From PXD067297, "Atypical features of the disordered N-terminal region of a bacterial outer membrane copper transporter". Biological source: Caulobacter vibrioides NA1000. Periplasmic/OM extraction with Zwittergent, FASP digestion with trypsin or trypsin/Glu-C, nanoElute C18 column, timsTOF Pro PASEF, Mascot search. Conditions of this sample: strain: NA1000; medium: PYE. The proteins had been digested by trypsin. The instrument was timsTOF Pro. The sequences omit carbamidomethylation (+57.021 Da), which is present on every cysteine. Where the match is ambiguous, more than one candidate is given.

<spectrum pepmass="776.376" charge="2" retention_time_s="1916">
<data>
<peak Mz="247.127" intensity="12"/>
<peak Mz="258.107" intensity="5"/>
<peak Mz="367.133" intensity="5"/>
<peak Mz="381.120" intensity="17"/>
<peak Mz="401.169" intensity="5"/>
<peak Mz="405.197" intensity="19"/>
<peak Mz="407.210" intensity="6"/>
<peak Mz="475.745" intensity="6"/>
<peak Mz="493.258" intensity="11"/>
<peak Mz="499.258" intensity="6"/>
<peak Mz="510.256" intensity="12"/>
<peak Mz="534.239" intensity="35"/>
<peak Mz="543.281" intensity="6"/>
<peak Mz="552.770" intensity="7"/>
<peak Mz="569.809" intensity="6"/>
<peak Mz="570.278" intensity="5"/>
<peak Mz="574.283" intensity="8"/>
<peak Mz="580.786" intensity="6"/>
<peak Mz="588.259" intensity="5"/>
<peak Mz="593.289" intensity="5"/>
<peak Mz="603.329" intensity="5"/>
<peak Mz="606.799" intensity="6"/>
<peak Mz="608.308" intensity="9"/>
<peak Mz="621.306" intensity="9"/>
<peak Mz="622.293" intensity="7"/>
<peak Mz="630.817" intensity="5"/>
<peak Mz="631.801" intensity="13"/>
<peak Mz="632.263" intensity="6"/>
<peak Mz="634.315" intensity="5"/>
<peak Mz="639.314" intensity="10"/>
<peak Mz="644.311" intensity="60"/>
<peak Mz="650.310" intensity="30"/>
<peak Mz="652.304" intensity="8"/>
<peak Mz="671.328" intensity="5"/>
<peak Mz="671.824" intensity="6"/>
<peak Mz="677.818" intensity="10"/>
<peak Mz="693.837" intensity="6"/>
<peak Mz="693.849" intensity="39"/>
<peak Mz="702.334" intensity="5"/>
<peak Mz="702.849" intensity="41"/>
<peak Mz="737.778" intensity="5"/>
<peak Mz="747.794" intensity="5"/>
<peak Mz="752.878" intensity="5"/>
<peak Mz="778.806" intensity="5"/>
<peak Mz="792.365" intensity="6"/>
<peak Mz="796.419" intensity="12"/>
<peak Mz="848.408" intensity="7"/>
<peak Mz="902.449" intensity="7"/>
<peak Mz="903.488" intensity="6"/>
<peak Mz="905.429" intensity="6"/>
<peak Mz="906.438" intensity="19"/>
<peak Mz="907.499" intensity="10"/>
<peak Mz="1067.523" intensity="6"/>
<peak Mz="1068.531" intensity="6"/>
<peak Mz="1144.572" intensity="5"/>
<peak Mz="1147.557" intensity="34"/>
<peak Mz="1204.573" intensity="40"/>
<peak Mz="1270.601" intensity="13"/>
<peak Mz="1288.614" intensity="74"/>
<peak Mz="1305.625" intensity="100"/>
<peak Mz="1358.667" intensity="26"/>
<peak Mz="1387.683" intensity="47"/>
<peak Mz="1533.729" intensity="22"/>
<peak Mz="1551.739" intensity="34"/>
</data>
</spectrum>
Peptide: GYCLRPTGLEGTVE [99%]
PTMs: only the fixed ones | Elemental formula: C66H106N18O23S | Explained intensity: 63% | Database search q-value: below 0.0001 | Protein's organism: Caulobacter vibrioides | Measured neutral mass: 1550.737 Da | Cleavage: one end was not made by the enzyme | Residues whose order the peaks leave open: G1-C3, L4-R5, P6-T7
Matched peaks: 247.13 (y2), 405.20 (y4), 534.24 (y5), 902.45 (y9), 381.12 (b3), 650.31 (b5), 848.41 (b7), 905.43 (b8), 1147.56 (b10), 574.28 (b10²⁺), 1204.57 (b11), 1305.63 (b12), 702.85 (b13²⁺), 1288.61 (b12-NH3), 644.31 (b12-H2O²⁺), 1387.68 (b13-NH3), 693.85 (b13-H2O²⁺), 1551.74 (parent), 593.29 (int(YCLR))